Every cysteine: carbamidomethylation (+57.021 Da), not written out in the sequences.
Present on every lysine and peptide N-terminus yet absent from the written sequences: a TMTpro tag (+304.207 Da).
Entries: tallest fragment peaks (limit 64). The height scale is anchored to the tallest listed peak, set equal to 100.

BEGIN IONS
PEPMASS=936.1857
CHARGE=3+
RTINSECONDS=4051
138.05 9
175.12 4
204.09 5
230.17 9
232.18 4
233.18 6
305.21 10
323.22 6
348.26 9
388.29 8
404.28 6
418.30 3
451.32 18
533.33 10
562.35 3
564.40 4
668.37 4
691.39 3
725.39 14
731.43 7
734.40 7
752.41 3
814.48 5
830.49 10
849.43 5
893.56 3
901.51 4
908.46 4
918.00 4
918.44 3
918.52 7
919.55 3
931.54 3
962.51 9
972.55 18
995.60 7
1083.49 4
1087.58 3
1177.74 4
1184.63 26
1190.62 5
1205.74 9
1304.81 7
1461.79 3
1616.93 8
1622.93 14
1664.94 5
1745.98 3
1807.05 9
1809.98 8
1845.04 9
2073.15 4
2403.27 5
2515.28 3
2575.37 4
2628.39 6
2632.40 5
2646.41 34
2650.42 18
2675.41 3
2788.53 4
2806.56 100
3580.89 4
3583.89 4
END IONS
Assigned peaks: 175.12 [y1]; 814.48 [y7]; 901.51 [y8]; 972.55 [y9]; 1087.58 [y10]; 1184.63 [y11]; 1616.93 [y12]; 1745.98 [y13]; 1845.04 [y14]; 2073.15 [y16]; 2403.27 [y19]; 404.28 [b1]; 734.40 [b4]; 962.51 [b6]; 1190.62 [b8]; 1622.93 [b9]; 918.00 [b11^2]; 2806.56 [prec]; 305.21 [tag ion]
What it could be:
* VSQDLDVEKPDASPTSLQLR (secure, 98%)
Mods: only the fixed ones
Chemical formula: C109[13C]14H206N28[15N]4O41
Calculated monoisotopic mass: 2805.5369 Da
Precursor error: -0.6 ppm
Bond coverage: 11 of 19
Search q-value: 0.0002
Precursor neutral mass: 2805.535 Da

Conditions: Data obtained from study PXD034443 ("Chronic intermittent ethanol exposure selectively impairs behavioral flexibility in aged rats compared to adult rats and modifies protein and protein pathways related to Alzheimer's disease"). The material is from Rattus norvegicus. Conditions of this sample: material: hippocampus; time: aged (70 weeks old at start); tmt mix: ethanol gavage and water gavage rats; fraction: 21. The digesting enzyme was trypsin. Which instrument? Q Exactive HF.